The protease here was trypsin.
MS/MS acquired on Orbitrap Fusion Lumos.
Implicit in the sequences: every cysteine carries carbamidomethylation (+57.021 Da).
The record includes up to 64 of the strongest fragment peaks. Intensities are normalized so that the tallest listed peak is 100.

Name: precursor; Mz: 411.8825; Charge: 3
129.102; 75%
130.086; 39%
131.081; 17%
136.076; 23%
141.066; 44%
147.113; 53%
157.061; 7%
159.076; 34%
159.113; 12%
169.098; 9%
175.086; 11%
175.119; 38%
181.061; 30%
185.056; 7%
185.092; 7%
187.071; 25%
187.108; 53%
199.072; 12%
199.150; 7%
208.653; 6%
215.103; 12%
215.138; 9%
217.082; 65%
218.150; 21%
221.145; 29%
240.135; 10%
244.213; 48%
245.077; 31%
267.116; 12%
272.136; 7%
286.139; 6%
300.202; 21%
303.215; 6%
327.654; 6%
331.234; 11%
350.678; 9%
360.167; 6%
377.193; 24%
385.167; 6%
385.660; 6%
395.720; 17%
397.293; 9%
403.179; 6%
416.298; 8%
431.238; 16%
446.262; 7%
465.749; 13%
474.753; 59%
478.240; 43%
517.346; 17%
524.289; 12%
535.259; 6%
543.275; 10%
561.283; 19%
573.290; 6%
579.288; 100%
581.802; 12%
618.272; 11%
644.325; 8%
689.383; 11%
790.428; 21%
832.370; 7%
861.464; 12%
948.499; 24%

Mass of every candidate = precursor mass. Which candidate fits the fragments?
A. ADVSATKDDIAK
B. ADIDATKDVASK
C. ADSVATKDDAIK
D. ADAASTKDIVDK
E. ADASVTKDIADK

Selected: A, ADVSATKDDIAK.

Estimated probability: 0.99
Peak labels: y1-H2O at 129.102, y1-NH3 at 130.086, y1 at 147.113, a2 at 159.076, b2 at 187.071, y2 at 218.150, b3 at 286.139, y3 at 331.234, y7(2+) at 395.720, y8(2+) at 431.238, y4 at 446.262, y9-H2O(2+) at 465.749, y9(2+) at 474.753, y10(2+) at 524.289, b11-H2O(2+) at 535.259, y5-H2O at 543.275, y5 at 561.283, y11-NH3(2+) at 573.290, y11(2+) at 581.802, y6 at 689.383, y7 at 790.428, y8 at 861.464, y9 at 948.499